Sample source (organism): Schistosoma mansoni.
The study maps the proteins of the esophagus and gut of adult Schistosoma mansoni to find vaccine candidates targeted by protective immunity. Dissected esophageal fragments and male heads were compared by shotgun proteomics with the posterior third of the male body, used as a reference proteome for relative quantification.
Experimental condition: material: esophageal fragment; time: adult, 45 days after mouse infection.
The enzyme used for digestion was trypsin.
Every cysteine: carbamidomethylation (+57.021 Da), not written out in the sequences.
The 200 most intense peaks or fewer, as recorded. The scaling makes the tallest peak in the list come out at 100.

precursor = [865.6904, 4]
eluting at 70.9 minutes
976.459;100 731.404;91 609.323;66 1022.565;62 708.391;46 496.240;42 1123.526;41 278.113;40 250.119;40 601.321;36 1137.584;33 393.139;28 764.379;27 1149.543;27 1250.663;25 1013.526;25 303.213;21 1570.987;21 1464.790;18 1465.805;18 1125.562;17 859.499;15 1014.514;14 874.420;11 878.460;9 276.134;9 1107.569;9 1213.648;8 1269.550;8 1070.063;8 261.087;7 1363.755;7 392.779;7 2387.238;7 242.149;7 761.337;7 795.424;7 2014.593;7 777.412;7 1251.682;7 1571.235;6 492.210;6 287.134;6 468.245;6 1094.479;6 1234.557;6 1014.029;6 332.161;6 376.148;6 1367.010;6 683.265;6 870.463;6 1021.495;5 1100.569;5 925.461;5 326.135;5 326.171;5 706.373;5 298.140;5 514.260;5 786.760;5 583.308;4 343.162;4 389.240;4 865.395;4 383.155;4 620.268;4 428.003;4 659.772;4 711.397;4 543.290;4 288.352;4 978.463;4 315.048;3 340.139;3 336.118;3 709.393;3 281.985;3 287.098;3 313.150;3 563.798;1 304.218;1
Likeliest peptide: NYDVQTQSGTINISQAFQTLLDYKPTTEKR - very strong, 99%
Modified residues: none | Theoretical neutral mass: 3458.7318 Da | Precursor mass error: +0.2 ppm | Bonds covered: 16 of 29 | Protein match: SH3_10 domain-containing protein (A0A5K4F489) | Residues: 1629-1658 | Protein's organism: Schistosoma mansoni | Observed mass: 3458.732 Da | Order not shown by the fragments: N1-Y2, T6-T10, I11-N12, S14-A16, F17-Q18, P25-E28, K29-R30
Ion assignments: y6 at 731.404, y8 at 1022.565, b2 at 278.113, a2 at 250.119, y9 at 1137.584, b3 at 393.139, y10 at 1250.663, y17^2+ at 1013.526, y2 at 303.213, y12 at 1464.790, y12 M+1 at 1465.805, y7 at 859.499, y18^2+ at 1070.063, b2-NH3 at 261.087, y11 at 1363.755, b4 at 492.210, int. SQA at 287.134, b10 at 1094.479, y17^2+ M+1 at 1014.029, y14^2+ at 870.463, int. DVQ at 343.162, b5 at 620.268, y2 M+1 at 304.218
Likely also present: FRCPEALFQPSFLGMEASGIHETTYNSIMK [z=4] - b6 at 761.337, b7 at 874.420, b8 at 1021.495, b9 at 1149.543